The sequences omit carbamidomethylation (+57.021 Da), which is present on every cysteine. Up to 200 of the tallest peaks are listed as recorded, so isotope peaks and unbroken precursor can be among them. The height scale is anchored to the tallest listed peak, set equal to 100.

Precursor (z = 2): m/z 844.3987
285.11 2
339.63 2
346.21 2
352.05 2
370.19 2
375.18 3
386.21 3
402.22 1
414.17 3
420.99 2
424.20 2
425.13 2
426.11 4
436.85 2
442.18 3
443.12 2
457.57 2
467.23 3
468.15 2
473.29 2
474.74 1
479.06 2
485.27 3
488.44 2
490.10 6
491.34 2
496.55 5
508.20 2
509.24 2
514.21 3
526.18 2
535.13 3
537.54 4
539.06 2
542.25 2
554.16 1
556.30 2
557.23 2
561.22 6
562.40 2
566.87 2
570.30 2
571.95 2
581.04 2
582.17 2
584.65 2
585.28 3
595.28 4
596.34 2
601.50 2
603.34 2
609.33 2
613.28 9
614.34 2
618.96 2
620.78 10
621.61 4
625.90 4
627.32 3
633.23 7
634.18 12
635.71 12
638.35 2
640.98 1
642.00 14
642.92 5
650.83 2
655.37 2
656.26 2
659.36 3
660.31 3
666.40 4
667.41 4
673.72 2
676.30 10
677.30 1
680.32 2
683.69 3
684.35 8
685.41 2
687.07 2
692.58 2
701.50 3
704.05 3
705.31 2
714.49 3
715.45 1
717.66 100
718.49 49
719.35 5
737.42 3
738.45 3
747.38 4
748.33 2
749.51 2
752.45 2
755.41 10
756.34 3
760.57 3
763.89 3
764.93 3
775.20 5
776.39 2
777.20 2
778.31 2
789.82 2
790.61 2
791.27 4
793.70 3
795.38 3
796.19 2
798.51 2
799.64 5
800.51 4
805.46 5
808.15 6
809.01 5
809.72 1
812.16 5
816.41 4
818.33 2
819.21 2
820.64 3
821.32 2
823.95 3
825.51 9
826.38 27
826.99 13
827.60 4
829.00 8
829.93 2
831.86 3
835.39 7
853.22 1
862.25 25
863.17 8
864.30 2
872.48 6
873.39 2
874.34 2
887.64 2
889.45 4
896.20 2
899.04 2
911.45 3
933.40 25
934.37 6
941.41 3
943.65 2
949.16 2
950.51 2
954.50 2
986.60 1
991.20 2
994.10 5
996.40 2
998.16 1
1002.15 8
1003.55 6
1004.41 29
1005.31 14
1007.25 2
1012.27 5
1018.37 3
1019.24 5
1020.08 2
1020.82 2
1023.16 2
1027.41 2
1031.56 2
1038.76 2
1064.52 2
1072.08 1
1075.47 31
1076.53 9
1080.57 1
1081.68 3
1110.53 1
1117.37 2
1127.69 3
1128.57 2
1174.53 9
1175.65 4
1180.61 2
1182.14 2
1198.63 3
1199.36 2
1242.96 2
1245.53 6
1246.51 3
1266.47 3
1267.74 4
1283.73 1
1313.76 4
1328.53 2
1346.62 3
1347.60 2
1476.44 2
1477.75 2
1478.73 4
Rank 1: AQAATAVAAADADADAER
Certainty: 99%
Modifications: none
Chemical formula: C67H110N22O29
Mass error: +1.1 ppm
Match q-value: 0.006
Protein match: Uncharacterized protein (CHLRE_05g234641v5, A0A2K3DSL8)
Taxon: Chlamydomonas reinhardtii
Cleavage: one end was not made by the enzyme
Order not shown by the fragments: A1-A4, A16-R18
Fragment matches: y3 (375.18); b5-NH3 (426.11); b6 (514.21); y5 (561.22); y5 M+1 (562.40); a7 (585.28); b7-H2O (595.28); b7 (613.28); b7 M+1 (614.34); b8-H2O (666.40); y6 (676.30); y6 M+1 (677.30); b8 (684.35); b8 M+1 (685.41); b9-H2O (737.42); b9-NH3 (738.45); y7 (747.38); y7 M+1 (748.33); b9 (755.41); b9 M+1 (756.34); b10 (826.38); y8 (862.25); y8 M+1 (863.17); y9 (933.40); y9 M+1 (934.37); b11 (941.41); y10 (1004.41); y10 M+1 (1005.31); y11 (1075.47); y11 M+1 (1076.53); y12 (1174.53); y12 M+1 (1175.65); b14 (1198.63); y13 (1245.53); y13 M+1 (1246.51); y14 (1346.62); y14 M+1 (1347.60)

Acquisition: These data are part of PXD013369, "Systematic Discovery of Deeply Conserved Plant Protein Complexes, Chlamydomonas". Organism(s): Chlamydomonas reinhardtii. For digestion, trypsin was used. Fragments were measured at unit resolution, so match them within 0.5 m/z.